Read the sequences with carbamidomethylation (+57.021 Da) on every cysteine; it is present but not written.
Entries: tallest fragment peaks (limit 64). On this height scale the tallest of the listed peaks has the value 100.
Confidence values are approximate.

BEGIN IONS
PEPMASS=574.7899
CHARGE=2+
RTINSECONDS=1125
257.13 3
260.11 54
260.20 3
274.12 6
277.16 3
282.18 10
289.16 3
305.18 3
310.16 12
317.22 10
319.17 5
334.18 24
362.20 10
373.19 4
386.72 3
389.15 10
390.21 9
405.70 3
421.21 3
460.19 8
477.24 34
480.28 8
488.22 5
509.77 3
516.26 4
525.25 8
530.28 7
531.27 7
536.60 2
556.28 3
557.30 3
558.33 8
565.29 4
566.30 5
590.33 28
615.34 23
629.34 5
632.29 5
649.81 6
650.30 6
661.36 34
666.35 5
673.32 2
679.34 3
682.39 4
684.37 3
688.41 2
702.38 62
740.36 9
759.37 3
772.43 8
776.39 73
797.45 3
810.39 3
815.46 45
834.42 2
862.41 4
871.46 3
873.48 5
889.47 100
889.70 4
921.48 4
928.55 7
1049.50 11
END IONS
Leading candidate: VCLDALSASGR, 0.99
Molecular formula: C46H81N15O17S
Matched intensity: 51%
Backbone bonds with an ion: 8 of 10
Neutral mass: 1147.565 Da
Residues the ladder does not order: S9-R11
Explained peaks: y3 +SGR = 319.17, y4 +A = 390.21, y5 +S = 477.24, y6 +L = 590.33, y7 +A = 661.36, y8 +D = 776.39, y9 +L = 889.47, y10 +C = 1049.50, b2 +VC = 260.11, b3 +L = 373.19, b4 +D = 488.22, b7 +ALS = 759.37, y9-H2O = 871.46, int. CL = 274.12, int. CLD = 389.15, int. CLDA = 460.19
Probable co-eluting peptide: GYIISGPVGTGK (2+, m/z 574.82): y3 = 305.18, b3 = 334.18, y4 = 362.20, y6 = 558.33, y7 = 615.34, y8 = 702.38, y9 = 815.46, y10 = 928.55

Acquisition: Species sampled: Myxococcus xanthus. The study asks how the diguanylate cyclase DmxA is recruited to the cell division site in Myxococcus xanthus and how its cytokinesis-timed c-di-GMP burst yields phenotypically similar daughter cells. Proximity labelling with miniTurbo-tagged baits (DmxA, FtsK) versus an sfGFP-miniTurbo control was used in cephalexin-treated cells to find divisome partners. Sample conditions: material: cells; treatment: biotin 100 µM and cephalexin 35 µg/ml; time: 4 h; medium: 1% CTT liquid medium; extract: streptavidin enrichment of biotinylated proteins, on-bead tryptic digest. The digestion used trypsin. Run on Orbitrap Exploris 480, fragmented with HCD.